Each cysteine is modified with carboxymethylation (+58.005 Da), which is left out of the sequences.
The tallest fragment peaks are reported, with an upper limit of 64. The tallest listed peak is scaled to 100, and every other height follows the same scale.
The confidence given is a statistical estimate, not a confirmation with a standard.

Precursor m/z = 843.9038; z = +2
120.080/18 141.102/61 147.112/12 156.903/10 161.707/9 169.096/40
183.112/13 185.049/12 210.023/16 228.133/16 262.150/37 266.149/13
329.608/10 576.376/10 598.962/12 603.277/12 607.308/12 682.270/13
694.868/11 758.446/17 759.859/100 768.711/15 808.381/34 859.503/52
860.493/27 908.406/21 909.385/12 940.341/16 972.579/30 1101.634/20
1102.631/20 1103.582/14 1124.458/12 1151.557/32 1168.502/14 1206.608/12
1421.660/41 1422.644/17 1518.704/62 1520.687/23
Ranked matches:
- APPPSLTDCIGTVDSR	strong
PTMs: only the fixed ones
Elemental formula: C70H115N19O27S
Precursor mass error: -0.0 ppm
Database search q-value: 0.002
Taxon: Homo sapiens
Stretches of unproven order: P4-D8, C9-D14, S15-R16
Interpreted peaks: 141.102 [a2]; 169.096 [b2]; 262.150 [y2]; 266.149 [b3]; 759.859 [y14++]; 808.381 [y15++]; 908.406 [y8]; 1421.660 [y13]; 1518.704 [y14]

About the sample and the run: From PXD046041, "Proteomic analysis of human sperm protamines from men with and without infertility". The sample is from Homo sapiens. The sample: material: sperm; extract: acid-extracted protamines, gel bands of protamine 1 and 2. The proteins underwent trypsin digestion. The experiment used Orbitrap Fusion Lumos as its mass spectrometer.